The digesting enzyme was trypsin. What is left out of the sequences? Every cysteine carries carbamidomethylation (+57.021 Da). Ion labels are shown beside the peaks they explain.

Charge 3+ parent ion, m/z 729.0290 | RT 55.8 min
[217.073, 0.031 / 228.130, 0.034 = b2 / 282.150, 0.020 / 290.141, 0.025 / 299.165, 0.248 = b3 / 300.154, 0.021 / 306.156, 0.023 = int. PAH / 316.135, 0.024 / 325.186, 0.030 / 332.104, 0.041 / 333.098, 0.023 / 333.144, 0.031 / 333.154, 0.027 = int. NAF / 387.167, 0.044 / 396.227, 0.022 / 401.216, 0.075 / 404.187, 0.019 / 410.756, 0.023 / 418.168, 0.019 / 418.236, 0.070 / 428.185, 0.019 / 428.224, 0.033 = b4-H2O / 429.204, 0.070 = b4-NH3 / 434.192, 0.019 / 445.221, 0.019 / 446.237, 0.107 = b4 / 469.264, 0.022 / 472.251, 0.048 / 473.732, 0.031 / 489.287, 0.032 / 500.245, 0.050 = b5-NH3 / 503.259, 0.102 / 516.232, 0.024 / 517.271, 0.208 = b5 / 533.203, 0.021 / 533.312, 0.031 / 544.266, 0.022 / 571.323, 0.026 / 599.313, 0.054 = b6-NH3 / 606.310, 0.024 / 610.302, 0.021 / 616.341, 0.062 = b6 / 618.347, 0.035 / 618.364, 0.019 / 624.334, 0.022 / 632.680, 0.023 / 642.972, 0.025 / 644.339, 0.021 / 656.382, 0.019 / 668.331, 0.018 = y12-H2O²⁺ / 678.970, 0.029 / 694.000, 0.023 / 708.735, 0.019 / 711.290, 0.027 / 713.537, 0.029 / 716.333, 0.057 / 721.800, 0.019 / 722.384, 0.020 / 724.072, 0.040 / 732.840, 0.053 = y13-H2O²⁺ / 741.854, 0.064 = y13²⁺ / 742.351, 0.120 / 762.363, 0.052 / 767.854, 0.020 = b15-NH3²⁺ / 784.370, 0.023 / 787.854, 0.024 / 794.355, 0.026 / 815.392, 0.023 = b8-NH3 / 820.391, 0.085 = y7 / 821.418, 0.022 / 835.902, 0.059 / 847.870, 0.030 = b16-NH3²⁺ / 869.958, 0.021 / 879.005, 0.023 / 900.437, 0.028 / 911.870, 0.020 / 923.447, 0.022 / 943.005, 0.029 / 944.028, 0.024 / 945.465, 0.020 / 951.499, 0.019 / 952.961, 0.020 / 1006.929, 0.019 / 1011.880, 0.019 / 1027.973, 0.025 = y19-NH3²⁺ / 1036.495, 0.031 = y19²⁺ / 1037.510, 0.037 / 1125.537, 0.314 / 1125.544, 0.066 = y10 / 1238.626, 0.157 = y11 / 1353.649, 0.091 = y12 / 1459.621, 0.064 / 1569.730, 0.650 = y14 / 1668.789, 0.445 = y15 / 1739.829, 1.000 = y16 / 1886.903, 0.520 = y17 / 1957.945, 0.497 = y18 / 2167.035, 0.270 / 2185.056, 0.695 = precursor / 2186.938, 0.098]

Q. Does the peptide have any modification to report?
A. Modifications to report: none.

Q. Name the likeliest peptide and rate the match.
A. INAFAVSEDLPAHGECVLSR
Conf.: 0.99

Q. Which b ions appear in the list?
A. b2, b3, b4, b5 and b6.

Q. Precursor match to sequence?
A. The calculated m/z comes out at 729.0284, for an error of +0.8 ppm.